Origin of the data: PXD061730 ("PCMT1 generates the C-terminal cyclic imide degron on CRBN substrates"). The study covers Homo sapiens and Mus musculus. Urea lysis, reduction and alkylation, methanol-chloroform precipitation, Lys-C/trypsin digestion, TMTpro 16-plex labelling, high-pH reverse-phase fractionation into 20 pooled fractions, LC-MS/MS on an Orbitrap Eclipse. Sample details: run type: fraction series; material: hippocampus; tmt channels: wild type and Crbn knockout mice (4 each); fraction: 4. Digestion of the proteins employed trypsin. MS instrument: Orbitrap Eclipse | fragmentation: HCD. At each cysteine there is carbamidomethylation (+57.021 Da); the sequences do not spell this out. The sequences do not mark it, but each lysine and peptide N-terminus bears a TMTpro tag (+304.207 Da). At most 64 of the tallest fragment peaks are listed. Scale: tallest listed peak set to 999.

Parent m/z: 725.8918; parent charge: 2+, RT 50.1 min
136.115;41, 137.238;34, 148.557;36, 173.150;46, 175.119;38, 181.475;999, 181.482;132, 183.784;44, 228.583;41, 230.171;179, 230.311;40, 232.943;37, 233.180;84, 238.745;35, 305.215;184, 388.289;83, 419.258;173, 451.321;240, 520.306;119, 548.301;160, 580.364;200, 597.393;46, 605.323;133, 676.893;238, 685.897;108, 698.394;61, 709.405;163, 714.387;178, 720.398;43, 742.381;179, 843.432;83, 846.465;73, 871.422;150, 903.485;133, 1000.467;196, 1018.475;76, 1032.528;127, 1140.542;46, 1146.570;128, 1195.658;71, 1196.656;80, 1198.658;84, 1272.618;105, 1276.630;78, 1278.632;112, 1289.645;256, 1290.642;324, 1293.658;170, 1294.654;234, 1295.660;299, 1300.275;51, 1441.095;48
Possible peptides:
#1 NEGHEEK: confident
PTMs: only the fixed ones; Chemical formula: C49[13C]14H101N13[15N]4O21; Precursor mass error: -1.3 ppm; Bond coverage: 6 of 6; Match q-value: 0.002; From protein: Microtubule-associated protein 6 (Map6, Q7TSJ2); Location: 248-254; Measured neutral mass: 1449.769 Da; Order taken from the database: none
Assignments: [(305.215, "tag ion"), (419.258, "b1"), (451.321, "y1"), (520.306, "a2"), (548.301, "b2"), (580.364, "y2"), (605.323, "b3"), (709.405, "y3"), (714.387, "a4"), (742.381, "b4"), (843.432, "a5"), (846.465, "y4"), (871.422, "b5"), (903.485, "y5"), (1000.467, "b6"), (1032.528, "y6")]